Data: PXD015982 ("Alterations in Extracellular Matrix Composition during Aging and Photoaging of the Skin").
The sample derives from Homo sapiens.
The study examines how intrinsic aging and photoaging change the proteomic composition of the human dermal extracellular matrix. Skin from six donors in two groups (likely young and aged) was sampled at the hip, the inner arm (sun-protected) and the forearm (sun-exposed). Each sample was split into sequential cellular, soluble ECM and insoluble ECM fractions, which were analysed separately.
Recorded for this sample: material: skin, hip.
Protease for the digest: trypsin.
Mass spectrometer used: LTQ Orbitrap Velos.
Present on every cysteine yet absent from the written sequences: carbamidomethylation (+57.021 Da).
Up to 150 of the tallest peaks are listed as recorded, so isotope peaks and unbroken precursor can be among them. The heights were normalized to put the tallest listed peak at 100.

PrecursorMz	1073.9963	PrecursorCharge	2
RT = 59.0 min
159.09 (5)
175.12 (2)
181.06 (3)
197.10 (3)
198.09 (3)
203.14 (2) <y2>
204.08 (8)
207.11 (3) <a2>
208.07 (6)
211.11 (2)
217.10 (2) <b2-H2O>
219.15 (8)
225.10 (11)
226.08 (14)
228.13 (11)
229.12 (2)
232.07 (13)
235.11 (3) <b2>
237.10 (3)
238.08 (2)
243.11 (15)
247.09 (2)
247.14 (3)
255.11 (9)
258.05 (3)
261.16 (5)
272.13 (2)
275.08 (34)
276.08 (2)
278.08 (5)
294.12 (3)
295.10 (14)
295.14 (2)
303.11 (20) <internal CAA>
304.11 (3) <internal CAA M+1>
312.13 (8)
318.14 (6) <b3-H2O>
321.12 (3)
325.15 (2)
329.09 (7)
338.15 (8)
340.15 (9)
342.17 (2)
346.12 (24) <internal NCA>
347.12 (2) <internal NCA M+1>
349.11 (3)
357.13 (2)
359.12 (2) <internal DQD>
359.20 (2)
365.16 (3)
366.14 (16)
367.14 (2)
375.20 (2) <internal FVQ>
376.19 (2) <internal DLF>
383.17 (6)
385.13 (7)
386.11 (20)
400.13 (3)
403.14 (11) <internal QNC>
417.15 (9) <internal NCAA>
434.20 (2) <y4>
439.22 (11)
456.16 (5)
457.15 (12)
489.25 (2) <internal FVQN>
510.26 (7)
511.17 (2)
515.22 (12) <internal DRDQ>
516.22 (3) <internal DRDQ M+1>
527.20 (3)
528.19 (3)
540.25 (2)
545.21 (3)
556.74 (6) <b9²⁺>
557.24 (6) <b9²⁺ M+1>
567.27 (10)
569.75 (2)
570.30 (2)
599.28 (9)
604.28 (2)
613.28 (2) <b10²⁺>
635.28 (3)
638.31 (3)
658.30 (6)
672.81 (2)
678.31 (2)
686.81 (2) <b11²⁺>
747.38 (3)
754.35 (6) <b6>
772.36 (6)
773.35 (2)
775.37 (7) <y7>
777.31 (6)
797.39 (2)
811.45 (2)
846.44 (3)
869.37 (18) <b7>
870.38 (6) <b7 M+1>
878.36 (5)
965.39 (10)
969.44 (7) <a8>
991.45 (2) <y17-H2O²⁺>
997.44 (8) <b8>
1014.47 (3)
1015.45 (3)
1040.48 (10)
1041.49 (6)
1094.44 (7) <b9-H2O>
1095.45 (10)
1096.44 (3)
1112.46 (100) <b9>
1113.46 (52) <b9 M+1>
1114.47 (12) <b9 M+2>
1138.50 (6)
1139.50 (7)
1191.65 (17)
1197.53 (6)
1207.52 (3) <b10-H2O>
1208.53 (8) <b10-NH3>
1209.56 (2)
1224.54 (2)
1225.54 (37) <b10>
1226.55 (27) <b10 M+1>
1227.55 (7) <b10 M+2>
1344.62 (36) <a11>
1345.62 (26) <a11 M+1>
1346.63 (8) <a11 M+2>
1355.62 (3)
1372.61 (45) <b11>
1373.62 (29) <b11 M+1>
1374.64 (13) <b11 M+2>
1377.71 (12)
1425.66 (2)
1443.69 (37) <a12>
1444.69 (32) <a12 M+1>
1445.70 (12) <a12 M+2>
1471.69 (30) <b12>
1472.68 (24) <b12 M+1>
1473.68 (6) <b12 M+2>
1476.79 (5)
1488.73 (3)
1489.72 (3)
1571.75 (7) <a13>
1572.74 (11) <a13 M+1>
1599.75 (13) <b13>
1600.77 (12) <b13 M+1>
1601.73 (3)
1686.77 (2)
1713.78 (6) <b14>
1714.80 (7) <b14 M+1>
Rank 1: FSTFDRDQDLFVQNCAAL, probability 99%
Error: -0.4 ppm
Bond coverage: 11 of 17
From protein: Microfibril-associated glycoprotein 4 (MFAP4, P55083)
Protein positions: 185-202
Protein's organism: Homo sapiens
Measured neutral mass: 2145.978 Da
Peptide ends: one end was not made by the enzyme
Residues whose order the peaks leave open: F1-S2, T3-R6, C15-A16, A17-L18